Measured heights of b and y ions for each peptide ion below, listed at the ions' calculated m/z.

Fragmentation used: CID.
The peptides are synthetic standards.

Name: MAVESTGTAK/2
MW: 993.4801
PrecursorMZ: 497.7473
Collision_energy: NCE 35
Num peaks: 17
203.08 450 b2
218.15 20 y2
302.15 290 b3
319.20 30 y3
376.22 70 y4
396.71 250 y8++
431.20 150 b4
432.23 60 y9++
477.27 130 y5
518.23 30 b5
564.30 440 y6
619.28 20 b6
676.30 20 b7
693.34 789 y7
792.41 999 y8
848.38 20 b9
863.45 250 y9

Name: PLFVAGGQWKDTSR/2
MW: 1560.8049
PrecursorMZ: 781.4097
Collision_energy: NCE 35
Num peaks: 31
262.15 20 y2
358.21 220 b3
363.20 220 y3
457.28 120 b4
460.73 10 y7++
478.23 130 y4
489.24 20 y8++
517.75 40 y9++
528.32 120 b5
542.80 20 b10++
553.27 90 y10++
585.34 50 b6
600.31 20 b11++
602.81 160 y11++
606.32 110 y5
642.36 20 b7
676.34 779 y12++
732.88 180 y13++
770.42 60 b8
792.40 150 y6
920.46 60 y7
956.50 60 b9
977.48 260 y8
1034.50 999 y9
1084.59 70 b10
1105.54 869 y10
1199.62 260 b11
1204.61 290 y11
1300.67 30 b12
1351.68 120 y12
1387.70 30 b13

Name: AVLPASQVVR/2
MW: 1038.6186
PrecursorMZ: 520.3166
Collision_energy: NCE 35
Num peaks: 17
171.11 80 b2
175.12 20 y1
274.19 20 y2
284.20 220 b3
373.26 10 y3
378.72 839 y7++
435.26 709 y8++
452.29 20 b5
484.80 40 y9++
501.31 40 y4
588.35 40 y5
659.38 30 y6
667.38 10 b7
756.44 999 y7
766.45 20 b8
865.51 30 b9
869.52 90 y8

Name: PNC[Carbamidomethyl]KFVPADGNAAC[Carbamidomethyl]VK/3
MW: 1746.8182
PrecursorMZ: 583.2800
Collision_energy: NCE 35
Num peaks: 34
212.10 30 b2
246.18 20 y2
324.15 10 b5++
360.18 220 y7++
372.13 50 b3
373.69 120 b6++
406.21 50 y3
417.69 10 y8++
422.21 30 b7++
457.73 110 b8++
477.25 180 y4
500.23 90 b4
501.74 999 y10++
515.24 140 b9++
543.76 40 b10++
548.29 140 y5
551.27 110 y11++
600.78 60 b11++
636.30 80 b12++
647.30 60 b5
662.33 90 y6
671.81 30 b13++
688.85 30 y13++
719.35 240 y7
746.37 659 b6
751.83 20 b14++
768.87 170 y14++
801.36 30 b15++
825.89 120 y15++
834.38 270 y8
905.41 120 y9
914.46 30 b8
1002.47 230 y10
1029.48 10 b9

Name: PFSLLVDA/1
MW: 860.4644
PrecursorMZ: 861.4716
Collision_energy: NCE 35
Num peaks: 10
245.13 10 b2
332.16 100 b3
417.23 80 y4
445.24 190 b4
530.32 150 y5
558.33 679 b5
617.35 20 y6
657.40 999 b6
764.42 20 y7
772.42 629 b7

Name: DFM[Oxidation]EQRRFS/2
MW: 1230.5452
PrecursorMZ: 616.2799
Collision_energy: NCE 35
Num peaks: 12
263.10 10 b2
347.19 120 y5++
409.22 30 y3
410.14 20 b3
412.17 10 b6++
485.23 20 y7++
490.22 50 b7++
539.18 10 b4
558.77 999 y8++
563.76 80 b8++
693.38 20 y5
823.34 10 b6

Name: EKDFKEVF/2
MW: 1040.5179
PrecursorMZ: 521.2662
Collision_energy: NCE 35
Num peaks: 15
166.09 534 y1
258.14 96 b2
265.15 192 y2
335.18 999 y5++
373.17 123 b3
389.19 27 b6++
394.20 82 y3
438.73 561 b7++
456.74 452 y7++
648.34 110 b5
669.36 260 y5
777.38 68 b6
784.39 657 y6
876.45 424 b7
912.48 14 y7

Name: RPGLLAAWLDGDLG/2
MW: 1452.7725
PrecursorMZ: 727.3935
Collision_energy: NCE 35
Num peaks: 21
254.16 10 b2
424.27 20 b4
476.20 30 y5
489.80 40 b9++
537.35 40 b5
547.31 50 b10++
575.82 20 b11++
589.28 70 y6
608.39 60 b6
633.34 679 b12++
679.42 120 b7
689.88 999 b13++
775.36 70 y7
846.40 30 y8
865.50 160 b8
917.44 20 y9
978.59 150 b9
1093.62 70 b10
1150.64 20 b11
1200.63 10 y12
1265.66 140 b12

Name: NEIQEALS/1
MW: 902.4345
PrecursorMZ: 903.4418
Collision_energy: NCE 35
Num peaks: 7
357.18 20 b3
485.24 20 b4
547.27 40 y5
614.28 70 b5
660.36 20 y6
685.32 310 b6
798.40 999 b7